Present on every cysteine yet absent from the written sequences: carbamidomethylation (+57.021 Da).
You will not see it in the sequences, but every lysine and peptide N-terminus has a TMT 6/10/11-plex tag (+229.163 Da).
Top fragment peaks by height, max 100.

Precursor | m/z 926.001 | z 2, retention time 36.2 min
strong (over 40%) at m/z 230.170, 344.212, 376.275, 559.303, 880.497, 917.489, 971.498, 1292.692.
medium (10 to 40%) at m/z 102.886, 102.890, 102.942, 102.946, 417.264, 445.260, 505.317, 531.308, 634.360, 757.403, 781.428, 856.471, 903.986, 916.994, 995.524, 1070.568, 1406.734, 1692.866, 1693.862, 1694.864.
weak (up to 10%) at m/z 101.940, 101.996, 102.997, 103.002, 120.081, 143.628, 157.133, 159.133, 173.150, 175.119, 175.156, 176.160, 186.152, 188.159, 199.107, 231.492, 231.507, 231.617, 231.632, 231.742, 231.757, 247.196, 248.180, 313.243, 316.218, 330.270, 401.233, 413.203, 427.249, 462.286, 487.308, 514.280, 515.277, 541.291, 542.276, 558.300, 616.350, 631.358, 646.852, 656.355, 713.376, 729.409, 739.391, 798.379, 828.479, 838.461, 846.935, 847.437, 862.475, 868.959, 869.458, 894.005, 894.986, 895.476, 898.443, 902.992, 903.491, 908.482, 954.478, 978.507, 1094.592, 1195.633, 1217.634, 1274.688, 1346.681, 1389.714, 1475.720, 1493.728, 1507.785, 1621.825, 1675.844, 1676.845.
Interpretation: NTNPTVDVFEEK
Conf.: high
Calculated monoisotopic mass: 1849.9827 Da
Matched intensity: 74%
Cleavages seen: 11 of 11
Precursor neutral mass: 1849.987 Da
Stretches of unproven order: none
Fragment annotation:
imm(F)	120.081
int. PT	199.107
cleaved tag	230.170
a1	316.218
b1	344.212
y1	376.275
int. PTVD	413.203
a2	417.264
b2-H2O	427.249
b2	445.260
y2-H2O	487.308
y2	505.317
a3	531.308
b3-H2O	541.291
b3-NH3	542.276
b3	559.303
y3-H2O	616.350
y3	634.360
y9++	646.852
b4	656.355
a5	729.409
b5-H2O	739.391
b5	757.403
y4	781.428
a6	828.479
b6-H2O	838.461
b6	856.471
y5	880.497
prec-H2O++	916.994
prec-NH3++	917.489
b7-NH3	954.478
b7	971.498
y6	995.524
b8	1070.568
y7	1094.592
y8	1195.633
b9	1217.634
y9-H2O	1274.688
y9	1292.692
b10	1346.681
y10-NH3	1389.714
y10	1406.734
b11	1475.720
y11	1507.785

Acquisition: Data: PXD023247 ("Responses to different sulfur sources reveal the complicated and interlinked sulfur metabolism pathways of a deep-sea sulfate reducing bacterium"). This sample is of Oceanidesulfovibrio marinus origin. Sample details: run type: fraction series; strain: CS1; material: cells. Cleavage enzyme: trypsin. Mass spectrometer Q Exactive Plus, fragmentation HCD.